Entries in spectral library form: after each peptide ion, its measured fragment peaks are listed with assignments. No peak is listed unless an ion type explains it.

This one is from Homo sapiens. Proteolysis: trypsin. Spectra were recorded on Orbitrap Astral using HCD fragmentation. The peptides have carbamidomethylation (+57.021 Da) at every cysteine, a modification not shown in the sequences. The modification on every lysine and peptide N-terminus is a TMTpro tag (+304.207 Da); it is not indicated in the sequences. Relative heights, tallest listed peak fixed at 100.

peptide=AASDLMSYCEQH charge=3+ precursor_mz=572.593
• 110.071 → 10 immonium H
• 136.075 → 12 immonium Y
• 156.076 → 21 y(1)
• 266.125 → 10 y(2)-H2O
• 267.108 → 13 y(2)-NH3
• 290.081 → 8 int. CE
• 305.212 → 6 cleaved tag
• 376.251 → 12 b(1)
• 411.133 → 4 int. SYC
• 413.175 → 6 y(3)
• 418.138 → 9 int. CEQ
• 447.285 → 13 b(2)
• 516.307 → 4 b(3)-H2O
• 534.319 → 7 b(3)
• 649.347 → 100 b(4)
• 736.269 → 5 y(5)
• 762.429 → 29 b(5)
• 823.303 → 14 y(6)
• 954.343 → 7 y(7)
• 962.489 → 5 b(7)-H2O
ID confidence: 0.99

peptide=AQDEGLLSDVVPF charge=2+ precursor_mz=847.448
• 197.129 → 5 int. VP
• 203.067 → 5 int. SD
• 263.138 → 100 y(2)
• 302.134 → 4 int. SDV
• 348.253 → 6 a(1)
• 376.250 → 15 b(1)
• 504.309 → 15 b(2)
• 619.336 → 8 b(3)
• 748.376 → 9 b(4)
• 805.399 → 38 b(5)
• 890.492 → 20 a(6)
• 918.486 → 58 b(6)
• 1031.567 → 5 b(7)
• 1215.609 → 5 b(9)-H2O
• 1233.626 → 26 b(9)
• 1431.768 → 21 b(11)
ID confidence: 0.99

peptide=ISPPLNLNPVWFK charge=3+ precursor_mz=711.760
• 159.093 → 79 immonium W
• 169.134 → 42 int. PV-CO
• 197.128 → 44 int. PV
• 305.214 → 20 cleaved tag
• 418.296 → 77 b(1)
• 422.239 → 42 int. PPLN
• 451.318 → 86 y(1)
• 487.320 → 23 b(2)-H2O
• 505.335 → 77 b(2)
• 598.385 → 80 y(2)
• 784.467 → 100 y(3)
• 812.516 → 66 b(5)
• 849.483 → 29 y(12)-H2O++
• 926.564 → 52 b(6)
• 1136.654 → 24 b(8)-NH3
• 1153.698 → 31 b(8)
ID confidence: 0.99

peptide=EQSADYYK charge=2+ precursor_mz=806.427
• 305.213 → 48 cleaved tag
• 434.258 → 86 b(1)
• 451.323 → 100 y(1)
• 534.328 → 28 a(2)
• 614.382 → 31 y(2)
• 777.440 → 43 y(3)
• 835.410 → 61 b(5)
ID confidence: 0.95